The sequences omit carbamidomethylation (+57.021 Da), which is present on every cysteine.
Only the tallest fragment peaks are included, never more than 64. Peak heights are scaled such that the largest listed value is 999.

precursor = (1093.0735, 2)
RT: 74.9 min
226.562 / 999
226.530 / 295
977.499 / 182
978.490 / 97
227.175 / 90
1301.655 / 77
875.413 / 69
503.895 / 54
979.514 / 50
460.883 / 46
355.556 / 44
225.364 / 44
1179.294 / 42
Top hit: LLLEAQESPAGVPQTFVEEK, tentative, 60%
Measured neutral mass: 2184.132 Da
Annotation:
- y(8), 977.499
- y(12), 1301.655
- b(2), 227.175

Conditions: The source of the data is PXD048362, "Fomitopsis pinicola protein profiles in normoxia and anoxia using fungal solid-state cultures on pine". Material from Fomitopsis pinicola was analysed. Proteins were subjected to digestion with trypsin. Measurements were performed with Orbitrap Exploris 480 as the instrument.